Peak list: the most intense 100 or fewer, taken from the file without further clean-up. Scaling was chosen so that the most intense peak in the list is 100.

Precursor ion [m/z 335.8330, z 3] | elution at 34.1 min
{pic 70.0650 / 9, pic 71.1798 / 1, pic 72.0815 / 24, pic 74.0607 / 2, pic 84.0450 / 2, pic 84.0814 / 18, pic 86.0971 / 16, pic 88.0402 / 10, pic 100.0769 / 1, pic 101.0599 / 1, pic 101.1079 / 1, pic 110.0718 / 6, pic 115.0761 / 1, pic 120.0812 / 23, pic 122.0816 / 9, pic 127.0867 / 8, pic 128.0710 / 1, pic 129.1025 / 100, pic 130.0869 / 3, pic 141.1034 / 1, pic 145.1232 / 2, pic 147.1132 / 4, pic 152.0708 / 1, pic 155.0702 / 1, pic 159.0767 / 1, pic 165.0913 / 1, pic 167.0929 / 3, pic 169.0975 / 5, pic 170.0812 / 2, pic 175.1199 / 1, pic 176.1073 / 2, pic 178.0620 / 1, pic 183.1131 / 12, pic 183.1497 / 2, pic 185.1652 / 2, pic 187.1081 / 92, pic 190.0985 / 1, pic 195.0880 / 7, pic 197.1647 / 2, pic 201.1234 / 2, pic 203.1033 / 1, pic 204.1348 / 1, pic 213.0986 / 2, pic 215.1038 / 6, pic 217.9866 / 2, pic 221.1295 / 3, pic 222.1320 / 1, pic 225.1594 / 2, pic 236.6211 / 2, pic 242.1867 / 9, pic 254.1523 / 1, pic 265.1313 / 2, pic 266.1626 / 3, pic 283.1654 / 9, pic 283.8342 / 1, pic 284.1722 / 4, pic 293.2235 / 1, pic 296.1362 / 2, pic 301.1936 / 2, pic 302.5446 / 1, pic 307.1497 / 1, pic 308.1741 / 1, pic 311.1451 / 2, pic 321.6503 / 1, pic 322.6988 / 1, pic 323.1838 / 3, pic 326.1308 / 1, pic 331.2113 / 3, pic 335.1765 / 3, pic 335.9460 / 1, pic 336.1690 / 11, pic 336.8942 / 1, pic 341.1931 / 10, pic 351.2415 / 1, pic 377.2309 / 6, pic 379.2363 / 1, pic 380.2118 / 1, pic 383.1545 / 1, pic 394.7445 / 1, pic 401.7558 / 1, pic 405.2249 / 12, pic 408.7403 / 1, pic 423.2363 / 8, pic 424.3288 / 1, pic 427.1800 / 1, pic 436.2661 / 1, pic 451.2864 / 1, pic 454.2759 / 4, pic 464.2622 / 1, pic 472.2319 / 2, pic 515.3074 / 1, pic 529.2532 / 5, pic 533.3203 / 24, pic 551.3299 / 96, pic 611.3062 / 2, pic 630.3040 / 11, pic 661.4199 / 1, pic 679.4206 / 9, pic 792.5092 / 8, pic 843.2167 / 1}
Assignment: EVFTGHMGK
Posterior probability: 90%
Next best: none found
Elemental formula: C44H68N12O13S | Monoisotopic mass: 1004.4750 Da | Precursor error: +2.2 ppm | Explained intensity: 45% | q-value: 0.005 | Source protein: ATP synthase F(1) complex subunit beta, mitochondrial (ATP5F1B, P06576) | Organism: Homo sapiens | Observed mass: 1004.477 Da | Stretches of unproven order: E1-F3, H6-M7
Peak identities:
147.11 → y(1)
74.06 → y(1)^2+
204.13 → y(2)
472.23 → y(4)
236.62 → y(4)^2+
529.25 → y(5)
265.13 → y(5)^2+
630.30 → y(6)
129.10 → y(1)-H2O
130.09 → y(1)-NH3
187.11 → y(2)-NH3
201.12 → a(2)
296.14 → internal TGH
326.13 → internal GHM
427.18 → internal TGHM
72.08 → imm. V
84.05 → imm. E-H2O
84.08 → imm. K-NH3
101.11 → imm. K
110.07 → imm. H
120.08 → imm. F
Likely also present: DVLKPLGHK, charge 3, m/z 336.21; its peaks: b(2) 215.10, y(2) 284.17, y(3) 341.19, y(4) 454.28, y(5) 551.33, y(7) 792.51

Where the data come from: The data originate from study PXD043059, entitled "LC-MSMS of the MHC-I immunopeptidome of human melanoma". Sample: Homo sapiens. Experimental condition: extract: MHC class I immunoprecipitated peptides. No protease was added before measurement. Source instrument: orbitrap.